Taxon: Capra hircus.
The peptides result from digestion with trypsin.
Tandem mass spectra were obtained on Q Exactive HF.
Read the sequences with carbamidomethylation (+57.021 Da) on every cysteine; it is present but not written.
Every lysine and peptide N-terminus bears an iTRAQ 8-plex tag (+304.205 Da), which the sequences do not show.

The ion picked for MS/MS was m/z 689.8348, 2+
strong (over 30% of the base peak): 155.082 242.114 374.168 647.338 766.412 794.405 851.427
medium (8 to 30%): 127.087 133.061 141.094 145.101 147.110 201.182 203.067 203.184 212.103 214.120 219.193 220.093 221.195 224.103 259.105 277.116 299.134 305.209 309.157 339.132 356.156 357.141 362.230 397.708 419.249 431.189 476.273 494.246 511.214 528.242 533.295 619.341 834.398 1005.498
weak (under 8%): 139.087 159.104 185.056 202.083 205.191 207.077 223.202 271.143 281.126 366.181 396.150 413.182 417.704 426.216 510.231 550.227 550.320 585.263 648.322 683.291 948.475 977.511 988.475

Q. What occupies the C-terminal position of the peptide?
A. Asparagine [N].

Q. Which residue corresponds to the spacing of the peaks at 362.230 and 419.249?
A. Between the peaks lies a gap of 57.019, matching glycine (G), for which the residue mass is 57.021.

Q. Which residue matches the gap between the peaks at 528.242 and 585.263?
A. The two peaks differ by 57.021; this matches glycine (G), residue mass 57.021.

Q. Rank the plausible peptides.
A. GGGGNFGPGPGSN (confidence 99%)

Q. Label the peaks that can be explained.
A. 133.061 (y1), 220.093 (y2), 277.116 (y3), 374.168 (y4), 431.189 (y5), 528.242 (y6), 585.263 (y7), 362.230 (b1), 419.249 (b2), 476.273 (b3), 533.295 (b4), 647.338 (b5), 794.405 (b6), 851.427 (b7), 948.475 (b8), 1005.498 (b9), 202.083 (y2-H2O), 203.067 (y2-NH3), 259.105 (y3-H2O), 356.156 (y4-H2O), 357.141 (y4-NH3), 413.182 (y5-H2O), 510.231 (y6-H2O), 511.214 (y6-NH3), 834.398 (b7-NH3), 988.475 (b9-NH3), 619.341 (a5), 766.412 (a6), 977.511 (a9), 127.087 (internal GP-CO), 155.082 (internal GP), 212.103 (internal GPG), 224.103 (internal PGS-H2O), 242.114 (internal PGS), 299.134 (internal GPGS), 309.157 (internal GPGP), 305.209 (cleaved tag)

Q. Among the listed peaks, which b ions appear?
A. b1, b2, b3, b4, b5, b6, b7, b8 and b9.